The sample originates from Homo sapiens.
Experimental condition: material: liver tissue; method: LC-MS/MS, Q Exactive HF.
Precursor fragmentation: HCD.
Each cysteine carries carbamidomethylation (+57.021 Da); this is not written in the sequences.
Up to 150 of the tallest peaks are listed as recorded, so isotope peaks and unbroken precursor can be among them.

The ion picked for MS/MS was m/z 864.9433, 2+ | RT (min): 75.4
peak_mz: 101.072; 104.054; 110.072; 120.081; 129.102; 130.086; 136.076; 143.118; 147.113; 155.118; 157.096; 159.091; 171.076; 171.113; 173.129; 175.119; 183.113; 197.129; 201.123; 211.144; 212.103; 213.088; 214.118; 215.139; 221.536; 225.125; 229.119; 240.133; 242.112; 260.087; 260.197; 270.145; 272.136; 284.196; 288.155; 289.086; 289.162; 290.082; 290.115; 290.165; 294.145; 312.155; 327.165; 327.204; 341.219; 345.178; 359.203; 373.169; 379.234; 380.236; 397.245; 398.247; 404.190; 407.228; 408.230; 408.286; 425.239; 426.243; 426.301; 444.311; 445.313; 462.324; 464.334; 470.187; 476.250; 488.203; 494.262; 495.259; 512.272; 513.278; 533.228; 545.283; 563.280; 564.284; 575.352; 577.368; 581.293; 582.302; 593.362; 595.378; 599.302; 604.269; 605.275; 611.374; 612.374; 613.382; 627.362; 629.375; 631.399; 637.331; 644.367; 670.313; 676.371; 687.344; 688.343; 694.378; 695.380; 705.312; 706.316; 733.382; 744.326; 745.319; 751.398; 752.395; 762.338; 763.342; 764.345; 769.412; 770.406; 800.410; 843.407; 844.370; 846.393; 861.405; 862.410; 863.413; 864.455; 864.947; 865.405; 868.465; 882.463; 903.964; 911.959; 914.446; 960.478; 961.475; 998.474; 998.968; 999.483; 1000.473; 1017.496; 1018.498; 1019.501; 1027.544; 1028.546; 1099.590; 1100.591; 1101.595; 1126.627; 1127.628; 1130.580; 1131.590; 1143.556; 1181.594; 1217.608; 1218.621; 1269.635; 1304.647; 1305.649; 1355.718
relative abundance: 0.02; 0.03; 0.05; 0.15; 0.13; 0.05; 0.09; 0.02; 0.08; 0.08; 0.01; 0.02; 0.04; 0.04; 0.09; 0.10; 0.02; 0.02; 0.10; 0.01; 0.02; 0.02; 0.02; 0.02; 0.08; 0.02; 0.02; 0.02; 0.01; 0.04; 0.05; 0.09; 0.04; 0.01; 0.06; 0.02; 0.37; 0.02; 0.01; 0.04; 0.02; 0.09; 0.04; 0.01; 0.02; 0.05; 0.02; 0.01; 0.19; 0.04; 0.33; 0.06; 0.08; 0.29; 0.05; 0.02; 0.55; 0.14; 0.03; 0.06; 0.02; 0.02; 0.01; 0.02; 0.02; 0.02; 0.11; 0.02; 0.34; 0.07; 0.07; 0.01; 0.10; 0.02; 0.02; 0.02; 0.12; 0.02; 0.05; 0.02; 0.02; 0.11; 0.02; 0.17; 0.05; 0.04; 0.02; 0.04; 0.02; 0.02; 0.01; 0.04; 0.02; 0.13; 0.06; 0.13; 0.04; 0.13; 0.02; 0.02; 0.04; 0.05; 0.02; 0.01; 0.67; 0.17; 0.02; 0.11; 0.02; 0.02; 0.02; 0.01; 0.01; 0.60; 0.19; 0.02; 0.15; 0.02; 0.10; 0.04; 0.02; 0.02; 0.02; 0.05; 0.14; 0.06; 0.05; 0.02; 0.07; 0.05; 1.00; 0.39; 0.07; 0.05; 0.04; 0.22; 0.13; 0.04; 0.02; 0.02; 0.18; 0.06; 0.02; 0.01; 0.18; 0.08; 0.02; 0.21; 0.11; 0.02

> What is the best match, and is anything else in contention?
[-17.0265]-QLSISSIGVVGTAEDNR
How sure: 0.99

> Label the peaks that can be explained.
[(101.072, "imm. Q"), (129.102, "int(GV-CO)"), (143.118, "int(IG-CO)"), (157.096, "int(GV)"), (171.113, "int(IG)"), (173.129, "int(LS-CO)"), (175.119, "y1"), (183.113, "int(LS-H2O)"), (197.129, "a2"), (201.123, "int(LS)"), (225.125, "b2"), (270.145, "int(SIS-H2O)"), (272.136, "y2-NH3"), (288.155, "int(SIS)"), (289.162, "y2"), (290.165, "y2 13C"), (294.145, "b3-H2O"), (312.155, "b3"), (345.178, "int(SSIG)"), (397.245, "a4"), (398.247, "a4 13C"), (404.190, "y3"), (407.228, "b4-H2O"), (408.230, "b4-H2O 13C"), (425.239, "b4"), (426.243, "b4 13C"), (494.262, "b5-H2O"), (512.272, "b5"), (513.278, "b5 13C"), (533.228, "y4"), (581.293, "b6-H2O"), (582.302, "b6-H2O 13C"), (599.302, "b6"), (604.269, "y5"), (605.275, "y5 13C"), (694.378, "b7-H2O"), (695.380, "b7-H2O 13C"), (705.312, "y6"), (706.316, "y6 13C"), (744.326, "y7-H2O"), (745.319, "y7-NH3"), (751.398, "b8-H2O"), (752.395, "b8-H2O 13C"), (762.338, "y7"), (763.342, "y7 13C"), (764.345, "y7 13C2"), (769.412, "b8"), (800.410, "y16-H2O^2"), (843.407, "y8-H2O"), (844.370, "y8-NH3"), (861.405, "y8"), (862.410, "y8 13C"), (863.413, "y8 13C2"), (864.947, "precursor^2"), (868.465, "b9"), (960.478, "y9"), (961.475, "y9 13C"), (999.483, "y10-H2O"), (1000.473, "y10-NH3"), (1017.496, "y10"), (1018.498, "y10 13C"), (1019.501, "y10 13C2"), (1130.580, "y11"), (1131.590, "y11 13C"), (1217.608, "y12"), (1218.621, "y12 13C"), (1304.647, "y13"), (1305.649, "y13 13C")]

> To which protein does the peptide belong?
D-dopachrome decarboxylase (DDT, P30046), residues 59 to 75; the same sequence is also encoded elsewhere (other genes: 1).